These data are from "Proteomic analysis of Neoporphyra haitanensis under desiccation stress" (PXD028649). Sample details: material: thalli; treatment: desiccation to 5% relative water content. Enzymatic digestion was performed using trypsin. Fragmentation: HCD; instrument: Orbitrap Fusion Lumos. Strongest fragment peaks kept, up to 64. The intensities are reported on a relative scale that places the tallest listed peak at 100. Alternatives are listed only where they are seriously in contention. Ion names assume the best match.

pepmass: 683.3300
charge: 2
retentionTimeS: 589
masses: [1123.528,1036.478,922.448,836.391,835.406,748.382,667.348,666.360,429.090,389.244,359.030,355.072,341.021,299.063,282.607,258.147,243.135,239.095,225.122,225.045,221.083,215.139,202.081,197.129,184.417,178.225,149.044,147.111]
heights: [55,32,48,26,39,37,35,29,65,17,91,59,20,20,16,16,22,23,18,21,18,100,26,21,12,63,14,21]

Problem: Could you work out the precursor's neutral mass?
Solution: The value is 1364.645 Da, the product of (m/z − 1.00728) and 2.

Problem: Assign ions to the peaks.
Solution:
y1: 147.111
int(SN): 202.081
a2: 215.139
b2-H2O: 225.122
b2: 243.135
y2-H2O: 258.147
y3: 389.244
y7: 748.382
y8: 835.406
y9: 922.448
y10: 1036.478
y11: 1123.528

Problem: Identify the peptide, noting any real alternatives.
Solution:
1. ELSNSSSNSALEK - very high, 99%